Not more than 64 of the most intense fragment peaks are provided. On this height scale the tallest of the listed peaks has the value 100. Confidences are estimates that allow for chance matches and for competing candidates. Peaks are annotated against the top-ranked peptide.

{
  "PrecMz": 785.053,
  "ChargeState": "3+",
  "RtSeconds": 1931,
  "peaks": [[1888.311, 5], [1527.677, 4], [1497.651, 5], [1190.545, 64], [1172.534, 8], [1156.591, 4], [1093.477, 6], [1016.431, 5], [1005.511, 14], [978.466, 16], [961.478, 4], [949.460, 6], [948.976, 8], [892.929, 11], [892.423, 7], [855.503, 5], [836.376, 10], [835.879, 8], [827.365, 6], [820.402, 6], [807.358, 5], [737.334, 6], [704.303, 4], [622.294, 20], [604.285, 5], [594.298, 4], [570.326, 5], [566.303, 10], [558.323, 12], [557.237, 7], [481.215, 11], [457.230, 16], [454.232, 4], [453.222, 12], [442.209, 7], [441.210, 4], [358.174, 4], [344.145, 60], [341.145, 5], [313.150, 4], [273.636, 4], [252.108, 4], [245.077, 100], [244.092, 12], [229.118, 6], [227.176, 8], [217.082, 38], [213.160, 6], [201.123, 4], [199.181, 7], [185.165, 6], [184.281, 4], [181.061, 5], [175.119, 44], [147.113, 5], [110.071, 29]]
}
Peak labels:
| m/z | ion |
|---|---|
| 175.119 | y1 +R |
| 622.294 | y5 |
| 978.466 | y8 +QLD |
| 1190.545 | y10 +PD |
| 835.879 | y15++ |
| 892.423 | y16++ +I |
| 1005.511 | y18++ +IL |
| 245.077 | b2 +DE |
| 344.145 | b3 +V |
| 457.230 | b4 +I |
| 604.285 | y5-H2O |
| 1172.534 | y10-H2O |
| 827.365 | y15-NH3++ |
| 217.082 | a2 |
| 185.165 | int(VI-CO) |
| 199.181 | int(IL-CO) |
| 201.123 | int(EV-CO) |
| 213.160 | int(VI) |
| 227.176 | int(IL) |
| 229.118 | int(EV) |
| 244.092 | int(DQ) |
| 252.108 | int(NH) |
| 341.145 | int(PDQ) |
| 454.232 | int(PDQL) |
| 110.071 | imm H |
| 836.376 | y15++ isotope |
| 892.929 | y16++ isotope |
Best match: DEVILIGATNHPDQLDSAAW(diox)R
Est. probability: 0.85
Mods: dioxidation on W20 | Bond coverage: 9 of 20 | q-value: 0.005 | Order not shown by the fragments: D1-E2, G7-H11, P12-D13, Q14-D16, S17-W20

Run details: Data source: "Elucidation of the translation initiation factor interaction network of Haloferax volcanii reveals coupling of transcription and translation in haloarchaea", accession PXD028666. The sample material stems from Haloferax volcanii. Recorded for this sample: material: cytoplasmic extract, nickel affinity eluate; extract: His6-tag co-affinity isolation, tryptic digest. The proteins were cleaved with trypsin. These are HCD spectra acquired on LTQ Orbitrap Velos.